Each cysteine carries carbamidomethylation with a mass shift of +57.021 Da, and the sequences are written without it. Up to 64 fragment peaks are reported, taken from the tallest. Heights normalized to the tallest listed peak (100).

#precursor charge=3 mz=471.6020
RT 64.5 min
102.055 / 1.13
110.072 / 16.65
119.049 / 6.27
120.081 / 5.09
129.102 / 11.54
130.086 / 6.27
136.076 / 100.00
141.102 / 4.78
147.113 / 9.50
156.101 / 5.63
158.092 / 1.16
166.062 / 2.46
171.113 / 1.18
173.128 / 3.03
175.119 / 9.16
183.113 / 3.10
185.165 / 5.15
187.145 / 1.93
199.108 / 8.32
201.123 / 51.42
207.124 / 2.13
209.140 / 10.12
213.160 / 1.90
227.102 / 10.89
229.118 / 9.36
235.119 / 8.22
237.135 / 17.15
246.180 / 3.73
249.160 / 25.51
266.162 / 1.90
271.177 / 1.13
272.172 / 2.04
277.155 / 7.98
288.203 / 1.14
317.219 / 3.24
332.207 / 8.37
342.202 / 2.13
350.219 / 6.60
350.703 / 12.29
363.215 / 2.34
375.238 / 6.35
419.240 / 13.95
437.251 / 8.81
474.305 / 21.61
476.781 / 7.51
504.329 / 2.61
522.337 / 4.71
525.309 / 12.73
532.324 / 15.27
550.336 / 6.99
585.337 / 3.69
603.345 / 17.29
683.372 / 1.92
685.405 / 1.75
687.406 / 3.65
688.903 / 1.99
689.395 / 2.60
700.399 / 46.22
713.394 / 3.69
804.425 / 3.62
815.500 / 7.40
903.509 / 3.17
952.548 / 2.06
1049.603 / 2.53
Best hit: HVLSIYPEVSIR
Certainty: 99%
Theoretical neutral mass: 1411.7823 Da
Precursor error: +1.3 ppm
Matched intensity: 78%
Bonds covered: 10 of 11
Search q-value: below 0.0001
Taxon: Streptococcus mutans
Stretches of unproven order: H1-V2
Peaks accounted for:
y1: 175.119
y2: 288.203
y3: 375.238
y4: 474.305
y5: 603.345
y6: 700.399
y6++: 350.703
b2: 237.135
b3: 350.219
b4: 437.251
b5: 550.336
b6: 713.394
y1-NH3: 158.092
y2-NH3: 271.177
y5-H2O: 585.337
y6-NH3: 683.372
b3-H2O: 332.207
b4-H2O: 419.240
b5-H2O: 532.324
a2: 209.140
a5: 522.337
a6: 685.405
internal LS-CO: 173.128
internal LS-H2O: 183.113
internal VL-CO: 185.165
internal PE-CO: 199.108
internal LS: 201.123
internal VL: 213.160
internal PE: 227.102
internal EV: 229.118
internal IY-CO: 249.160
internal IY: 277.155
immonium E: 102.055
immonium H: 110.072
immonium Y: 136.076

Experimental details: The analysed material came from Streptococcus mutans serotype C. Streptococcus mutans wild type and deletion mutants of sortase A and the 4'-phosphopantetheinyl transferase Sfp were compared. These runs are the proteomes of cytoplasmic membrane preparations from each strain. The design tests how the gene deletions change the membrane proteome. Sample details: material: cytoplasmic membrane; medium: Terleckyj defined medium; genotype: srtA deletion. Proteolysis was carried out with trypsin. Mass spectrometer: Q Exactive HF.